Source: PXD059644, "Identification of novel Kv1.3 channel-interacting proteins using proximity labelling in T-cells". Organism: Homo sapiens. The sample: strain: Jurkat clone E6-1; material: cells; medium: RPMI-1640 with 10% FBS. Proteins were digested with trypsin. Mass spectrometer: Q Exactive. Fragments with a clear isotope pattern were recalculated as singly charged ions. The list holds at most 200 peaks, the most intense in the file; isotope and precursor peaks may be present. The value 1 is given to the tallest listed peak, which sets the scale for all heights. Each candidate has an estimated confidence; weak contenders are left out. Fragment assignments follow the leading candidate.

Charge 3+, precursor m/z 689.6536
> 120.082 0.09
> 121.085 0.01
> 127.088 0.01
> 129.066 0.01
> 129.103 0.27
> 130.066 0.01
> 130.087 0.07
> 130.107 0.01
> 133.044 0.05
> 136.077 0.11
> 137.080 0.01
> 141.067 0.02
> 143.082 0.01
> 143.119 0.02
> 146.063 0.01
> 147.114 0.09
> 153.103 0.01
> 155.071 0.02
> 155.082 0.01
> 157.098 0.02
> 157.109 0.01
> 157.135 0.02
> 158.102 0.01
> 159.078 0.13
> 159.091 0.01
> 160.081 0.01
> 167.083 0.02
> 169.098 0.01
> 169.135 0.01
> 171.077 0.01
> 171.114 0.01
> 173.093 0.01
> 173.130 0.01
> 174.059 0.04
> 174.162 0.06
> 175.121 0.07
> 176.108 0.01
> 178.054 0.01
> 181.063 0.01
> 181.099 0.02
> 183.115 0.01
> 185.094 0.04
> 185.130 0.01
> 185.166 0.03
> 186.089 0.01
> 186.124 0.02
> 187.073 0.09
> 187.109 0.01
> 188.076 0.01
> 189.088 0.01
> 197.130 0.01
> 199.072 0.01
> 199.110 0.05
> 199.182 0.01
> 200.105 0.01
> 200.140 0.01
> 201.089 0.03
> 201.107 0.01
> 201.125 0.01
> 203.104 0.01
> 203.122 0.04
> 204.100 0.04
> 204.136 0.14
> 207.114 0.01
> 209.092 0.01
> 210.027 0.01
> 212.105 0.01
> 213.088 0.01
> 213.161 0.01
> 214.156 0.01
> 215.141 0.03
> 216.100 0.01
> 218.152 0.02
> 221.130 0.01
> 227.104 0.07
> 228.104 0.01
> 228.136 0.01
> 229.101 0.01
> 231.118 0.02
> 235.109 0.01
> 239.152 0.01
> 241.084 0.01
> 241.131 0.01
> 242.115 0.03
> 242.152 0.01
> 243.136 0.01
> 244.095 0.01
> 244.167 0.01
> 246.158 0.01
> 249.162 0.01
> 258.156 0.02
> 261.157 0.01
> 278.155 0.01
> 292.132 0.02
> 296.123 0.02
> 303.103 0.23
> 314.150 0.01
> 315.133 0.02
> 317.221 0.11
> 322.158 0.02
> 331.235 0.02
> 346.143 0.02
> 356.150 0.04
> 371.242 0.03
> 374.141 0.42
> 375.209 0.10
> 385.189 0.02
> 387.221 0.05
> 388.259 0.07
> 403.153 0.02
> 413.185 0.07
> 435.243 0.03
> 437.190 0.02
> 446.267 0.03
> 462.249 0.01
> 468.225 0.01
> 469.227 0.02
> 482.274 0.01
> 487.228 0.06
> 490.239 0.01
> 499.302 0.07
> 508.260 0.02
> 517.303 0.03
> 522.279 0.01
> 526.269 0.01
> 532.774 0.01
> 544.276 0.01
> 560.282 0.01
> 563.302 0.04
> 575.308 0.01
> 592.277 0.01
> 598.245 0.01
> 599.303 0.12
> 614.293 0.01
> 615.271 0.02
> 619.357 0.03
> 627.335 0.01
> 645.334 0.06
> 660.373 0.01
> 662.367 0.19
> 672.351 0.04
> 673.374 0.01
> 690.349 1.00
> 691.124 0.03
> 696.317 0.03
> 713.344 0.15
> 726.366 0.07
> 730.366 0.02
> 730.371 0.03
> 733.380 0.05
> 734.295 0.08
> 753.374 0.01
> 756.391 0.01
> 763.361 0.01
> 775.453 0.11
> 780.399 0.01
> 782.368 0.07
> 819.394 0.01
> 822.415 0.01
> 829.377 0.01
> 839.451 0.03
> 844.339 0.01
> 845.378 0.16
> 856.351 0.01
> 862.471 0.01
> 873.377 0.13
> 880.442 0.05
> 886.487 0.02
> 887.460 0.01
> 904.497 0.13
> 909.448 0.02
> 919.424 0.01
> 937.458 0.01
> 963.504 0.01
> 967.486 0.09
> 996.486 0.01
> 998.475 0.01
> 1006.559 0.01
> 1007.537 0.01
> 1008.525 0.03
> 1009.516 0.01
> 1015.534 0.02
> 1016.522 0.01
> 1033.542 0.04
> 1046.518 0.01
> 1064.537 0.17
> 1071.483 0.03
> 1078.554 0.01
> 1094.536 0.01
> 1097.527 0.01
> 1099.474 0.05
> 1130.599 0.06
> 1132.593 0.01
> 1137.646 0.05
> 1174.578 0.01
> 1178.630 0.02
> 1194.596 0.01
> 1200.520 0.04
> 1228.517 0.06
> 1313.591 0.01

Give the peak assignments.
- 175.121: y1+
- 322.158: y2+
- 435.243: y3+
- 563.302: y4+
- 726.366: y5+
- 839.451: y6+
- 1097.527: y8+
- 1194.596: y9+
- 231.118: b2+
- 387.221: b3+
- 599.303: b5+
- 713.344: b6+
- 873.377: b7+
- 437.190: b7++
- 1099.474: b9+
- 1228.517: b10+
- 157.109: y1-H2O+
- 258.156: y2-CH4SO+
- 371.242: y3-CH4SO+
- 499.302: y4-CH4SO+
- 662.367: y5-CH4SO+
- 775.453: y6-CH4SO+
- 904.497: y7-CH4SO+
- 1033.542: y8-CH4SO+
- 1130.599: y9-CH4SO+
- 696.317: b6-NH3+
- 856.351: b7-NH3+
- 203.122: a2+
- 845.378: a7+
- 1071.483: a9+
- 1200.520: a10+
- 133.044: immonium C(cam)
- 136.077: immonium Y
- 137.080: immonium Y 13C

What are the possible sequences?
MVRPDNC[+57.0215]PEELYQLM[+15.9949]R
Match confidence: firm

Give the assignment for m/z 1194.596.
m/z 1194.596 represents y9+, namely the last 9 residues (PEELYQLMR), charge 1+.

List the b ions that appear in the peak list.
b2, b3, b5, b6, b7, b9 and b10.

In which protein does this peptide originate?
Tyrosine-protein kinase Lck (LCK, P06239), residues 459 to 474.